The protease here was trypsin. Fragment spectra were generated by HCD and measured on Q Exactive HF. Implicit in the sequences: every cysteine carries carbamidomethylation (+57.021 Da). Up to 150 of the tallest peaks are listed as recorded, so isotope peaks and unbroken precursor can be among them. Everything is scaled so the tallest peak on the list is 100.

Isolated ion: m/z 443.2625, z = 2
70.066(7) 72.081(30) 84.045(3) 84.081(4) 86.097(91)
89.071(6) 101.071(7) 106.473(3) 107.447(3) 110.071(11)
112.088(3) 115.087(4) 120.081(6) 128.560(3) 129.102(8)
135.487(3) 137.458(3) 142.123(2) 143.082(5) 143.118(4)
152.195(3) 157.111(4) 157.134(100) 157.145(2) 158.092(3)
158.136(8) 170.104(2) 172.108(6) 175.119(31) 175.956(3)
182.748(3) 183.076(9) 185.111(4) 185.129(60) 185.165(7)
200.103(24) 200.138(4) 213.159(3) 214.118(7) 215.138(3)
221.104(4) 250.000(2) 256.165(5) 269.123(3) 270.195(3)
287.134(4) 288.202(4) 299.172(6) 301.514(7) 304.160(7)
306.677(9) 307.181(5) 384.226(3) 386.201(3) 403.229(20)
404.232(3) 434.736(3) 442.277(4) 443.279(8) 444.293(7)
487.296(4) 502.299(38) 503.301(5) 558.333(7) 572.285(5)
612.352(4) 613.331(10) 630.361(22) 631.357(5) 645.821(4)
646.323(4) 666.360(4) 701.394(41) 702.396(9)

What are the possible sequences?
ALAQVVER (prob. 0.99)

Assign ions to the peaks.
a2: 157.134
Imm-L/I: 86.097
b2: 185.129
y6: 701.394
y4: 502.299
y1: 175.119
Imm-V: 72.081
AQ internal: 200.103
y5: 630.361
y3: 403.229
y5-NH3: 613.331
y6 13C: 702.396
y5-H2O++: 306.677
a2 13C: 158.136
y2: 304.160
Imm-Q: 101.071
AQ-CO internal: 172.108
AQV internal: 299.172
y4 13C: 503.301
b3: 256.165
y5-H2O++ 13C: 307.181
y5-H2O: 612.352
y2-NH3: 287.134
y3-NH3: 386.201
y3 13C: 404.232
y1-NH3: 158.092
Imm-E-H2O: 84.045
b4: 384.226
Imm-R-NH3: 112.088

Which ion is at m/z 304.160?
The annotation at m/z 304.160 is y2, which stands for the last 2 residues (ER), charge 1+.